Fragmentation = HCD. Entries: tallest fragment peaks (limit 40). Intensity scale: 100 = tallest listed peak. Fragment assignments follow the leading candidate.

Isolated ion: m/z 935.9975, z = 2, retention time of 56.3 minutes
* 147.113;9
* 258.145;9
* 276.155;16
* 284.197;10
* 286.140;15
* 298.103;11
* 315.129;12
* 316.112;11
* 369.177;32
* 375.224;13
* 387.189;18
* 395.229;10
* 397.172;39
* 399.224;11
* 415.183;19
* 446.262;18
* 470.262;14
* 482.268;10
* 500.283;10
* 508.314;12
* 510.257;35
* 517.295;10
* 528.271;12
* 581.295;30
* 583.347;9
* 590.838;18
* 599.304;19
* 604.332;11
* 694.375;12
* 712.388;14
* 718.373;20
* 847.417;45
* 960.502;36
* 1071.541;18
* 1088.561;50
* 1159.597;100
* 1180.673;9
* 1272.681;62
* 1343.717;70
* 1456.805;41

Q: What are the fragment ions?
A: y1 = 147.113 | y2 = 276.155 | y3 = 375.224 | y4 = 446.262 | y5 = 517.295 | y6 = 604.332 | y7 = 718.373 | y8 = 847.417 | y9 = 960.502 | y10 = 1088.561 | y11 = 1159.597 | y12 = 1272.681 | y13 = 1343.717 | y14 = 1456.805 | b3 = 316.112 | b4 = 415.183 | b5 = 528.271 | b6 = 599.304 | b7 = 712.388 | y2-H2O = 258.145 | y10-NH3 = 1071.541 | b3-H2O = 298.103 | b4-H2O = 397.172 | b5-H2O = 510.257 | b6-H2O = 581.295 | b7-H2O = 694.375 | a4 = 387.189 | int AVL = 284.197 | int N[+0.9840]AV = 286.140 | int N[+0.9840]AVL = 399.224

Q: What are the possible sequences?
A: EN[+0.9840]AVLALAQIENSAAVEK, near certain, 99%

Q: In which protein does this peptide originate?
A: Guanylate-binding protein 2 (GBP2, P32456), residues 311 to 328.

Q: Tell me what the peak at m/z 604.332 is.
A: It is y6 at m/z 604.332: the last 6 residues (SAAVEK), charge 1+.

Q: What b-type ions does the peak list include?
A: b3, b4, b5, b6 and b7.

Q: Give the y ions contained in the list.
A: y1, y2, y3, y4, y5, y6, y7, y8, y9, y10, y11, y12, y13 and y14.